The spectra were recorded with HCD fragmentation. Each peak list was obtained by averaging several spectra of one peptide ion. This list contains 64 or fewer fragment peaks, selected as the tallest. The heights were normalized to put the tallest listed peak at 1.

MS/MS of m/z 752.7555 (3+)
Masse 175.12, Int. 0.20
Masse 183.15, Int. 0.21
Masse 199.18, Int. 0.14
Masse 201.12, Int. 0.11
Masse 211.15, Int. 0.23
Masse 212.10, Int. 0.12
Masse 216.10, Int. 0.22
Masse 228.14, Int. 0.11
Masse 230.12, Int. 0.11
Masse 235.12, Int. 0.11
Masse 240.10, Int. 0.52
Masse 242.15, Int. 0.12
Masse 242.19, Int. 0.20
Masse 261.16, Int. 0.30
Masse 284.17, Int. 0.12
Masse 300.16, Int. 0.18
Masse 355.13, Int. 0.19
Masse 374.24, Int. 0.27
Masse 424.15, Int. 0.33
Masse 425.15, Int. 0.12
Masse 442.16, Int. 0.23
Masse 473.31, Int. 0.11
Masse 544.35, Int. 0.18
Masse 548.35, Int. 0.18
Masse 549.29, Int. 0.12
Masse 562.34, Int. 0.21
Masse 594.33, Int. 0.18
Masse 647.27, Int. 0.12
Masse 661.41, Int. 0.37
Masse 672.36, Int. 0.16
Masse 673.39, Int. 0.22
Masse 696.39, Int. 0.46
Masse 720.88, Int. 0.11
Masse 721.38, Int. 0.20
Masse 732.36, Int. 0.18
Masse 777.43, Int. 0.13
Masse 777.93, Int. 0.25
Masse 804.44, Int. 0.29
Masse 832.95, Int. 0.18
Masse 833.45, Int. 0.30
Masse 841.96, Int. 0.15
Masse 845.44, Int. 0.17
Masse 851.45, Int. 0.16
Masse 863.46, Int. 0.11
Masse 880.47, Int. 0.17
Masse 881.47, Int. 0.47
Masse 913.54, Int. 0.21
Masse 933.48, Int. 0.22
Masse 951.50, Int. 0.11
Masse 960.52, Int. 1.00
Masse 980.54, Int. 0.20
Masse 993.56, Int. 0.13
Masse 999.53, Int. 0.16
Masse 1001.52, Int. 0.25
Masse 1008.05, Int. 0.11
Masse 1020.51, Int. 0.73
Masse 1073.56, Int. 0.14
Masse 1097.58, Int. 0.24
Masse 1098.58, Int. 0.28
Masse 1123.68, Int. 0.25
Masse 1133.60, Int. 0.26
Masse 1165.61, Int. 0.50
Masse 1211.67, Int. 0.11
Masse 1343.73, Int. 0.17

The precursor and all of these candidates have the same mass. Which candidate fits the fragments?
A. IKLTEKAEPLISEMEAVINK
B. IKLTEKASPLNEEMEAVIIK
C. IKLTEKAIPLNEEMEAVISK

Best fit: A

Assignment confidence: secure
Fragment ions:
1020.51: y9
261.16: y2
804.44: y7
374.24: y3
1133.60: y10
1123.68: b10
673.39: y6
933.48: y8
913.54: b8
562.34: b10^2
242.19: b2
300.16: internal EAV
544.35: y5
1343.73: y12
672.36: y18^3
999.53: y18-NH3^2
473.31: y4
1008.05: y18^2
951.50: y17^2